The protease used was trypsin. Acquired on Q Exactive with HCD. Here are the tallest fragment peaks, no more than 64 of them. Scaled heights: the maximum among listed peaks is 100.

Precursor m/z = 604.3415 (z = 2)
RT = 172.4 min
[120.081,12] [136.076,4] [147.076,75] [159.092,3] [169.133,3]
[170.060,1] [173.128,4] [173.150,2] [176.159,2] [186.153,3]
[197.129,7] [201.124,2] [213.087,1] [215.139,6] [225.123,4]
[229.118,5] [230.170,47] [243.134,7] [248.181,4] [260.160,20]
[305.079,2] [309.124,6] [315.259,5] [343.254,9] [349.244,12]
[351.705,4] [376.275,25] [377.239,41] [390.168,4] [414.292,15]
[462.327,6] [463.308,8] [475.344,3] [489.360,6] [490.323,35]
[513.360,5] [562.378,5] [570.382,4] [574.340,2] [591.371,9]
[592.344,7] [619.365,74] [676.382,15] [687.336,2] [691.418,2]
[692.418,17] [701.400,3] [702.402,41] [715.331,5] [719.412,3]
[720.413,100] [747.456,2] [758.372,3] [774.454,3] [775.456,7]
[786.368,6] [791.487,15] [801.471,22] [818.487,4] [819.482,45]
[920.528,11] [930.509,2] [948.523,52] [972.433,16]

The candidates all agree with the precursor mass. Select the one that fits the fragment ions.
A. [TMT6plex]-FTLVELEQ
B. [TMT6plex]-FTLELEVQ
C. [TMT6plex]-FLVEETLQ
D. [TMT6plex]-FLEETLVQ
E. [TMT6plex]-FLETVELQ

Answer E: [TMT6plex]-FLETVELQ.

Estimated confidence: firm
Assignments: 120.08 [imm(F)], 147.08 [y1], 173.13 [internal-TV-CO], 201.12 [internal-TV], 229.12 [internal-VE], 230.17 [tag ion], 243.13 [y2-NH3], 260.16 [y2], 349.24 [a1], 377.24 [b1], 462.33 [a2], 490.32 [b2], 591.37 [a3], 619.37 [b3], 692.42 [a4], 702.40 [b4-H2O], 720.41 [b4], 791.49 [a5], 801.47 [b5-H2O], 819.48 [b5], 920.53 [a6], 930.51 [b6-H2O], 948.52 [b6]